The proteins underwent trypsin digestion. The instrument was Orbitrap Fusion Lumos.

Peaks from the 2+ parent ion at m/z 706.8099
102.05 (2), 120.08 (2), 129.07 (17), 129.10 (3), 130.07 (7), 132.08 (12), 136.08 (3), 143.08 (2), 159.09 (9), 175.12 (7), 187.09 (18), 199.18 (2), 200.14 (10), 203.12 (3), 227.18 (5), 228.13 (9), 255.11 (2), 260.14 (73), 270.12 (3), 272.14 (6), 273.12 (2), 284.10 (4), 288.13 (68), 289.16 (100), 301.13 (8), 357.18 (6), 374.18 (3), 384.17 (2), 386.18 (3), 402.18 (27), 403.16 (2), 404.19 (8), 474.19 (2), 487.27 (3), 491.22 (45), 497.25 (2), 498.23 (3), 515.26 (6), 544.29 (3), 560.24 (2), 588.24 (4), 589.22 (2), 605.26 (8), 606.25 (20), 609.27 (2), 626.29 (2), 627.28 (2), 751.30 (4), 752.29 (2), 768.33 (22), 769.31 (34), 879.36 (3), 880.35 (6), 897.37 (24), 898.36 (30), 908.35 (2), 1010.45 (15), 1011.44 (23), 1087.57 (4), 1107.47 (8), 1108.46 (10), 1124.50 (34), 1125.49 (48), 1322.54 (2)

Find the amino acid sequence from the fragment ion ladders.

Neutral mass 1411.605 Da (precursor m/z 706.8099, 2+).

In the y series, reading runs from the C-terminus and begins at water plus a proton (19.018):
y1 175.12: +156.10 = R
y2 289.16: +114.04 = N
y3 404.19: +115.03 = D
y4 491.22: +87.03 = S
y5 606.25: +115.03 = D
y6 769.31: +163.06 = Y
y7 898.36: +129.05 = E
y8 1011.44: +113.08 = L/I
y9 1125.49: +114.05 = N
From the last y ion up to MH+: 287.12 = a gap, perhaps M + R, or T + W

b series, read from the N-terminus, starting from a proton (1.007):
b2 288.13: +287.12 = a gap, perhaps M + R, or T + W
b3 402.18: +114.05 = N
b4 515.26: +113.08 = L/I

From these steps alone: [287.12]NLEYDSDNR. Read L as L or I.

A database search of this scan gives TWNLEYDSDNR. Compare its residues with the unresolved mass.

- TW: calculated 287.127, observed 287.12
Its calculated mass is 1411.600 Da, and the precursor gives 1411.605.

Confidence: 99%
Explained peaks: 289.16: y(2); 260.14: a(2); 288.13: b(2); 1125.49: y(9); 491.22: y(4); 769.31: y(6); 898.36: y(7); 402.18: b(3); 1011.44: y(8); 606.25: y(5); 200.14: internal NL-CO; 1108.46: y(9)-NH3; 159.09: immonium W; 228.13: internal NL; 1107.47: y(9)-H2O; 404.19: y(3); 301.13: internal WN; 175.12: y(1); 272.14: y(2)-NH3; 880.35: y(7)-H2O; 357.18: internal NLE; 515.26: b(4); 751.30: y(6)-H2O; 588.24: y(5)-H2O; 374.18: a(3); 386.18: y(3)-H2O; 487.27: a(4); 136.08: immonium Y; 270.12: b(2)-H2O; 498.23: b(4)-NH3; 589.22: y(5)-NH3; 627.28: b(5)-NH3; 626.29: b(5)-H2O; 474.19: y(4)-NH3; 752.29: y(6)-NH3; 384.17: b(3)-H2O; 102.05: immonium E; 497.25: b(4)-H2O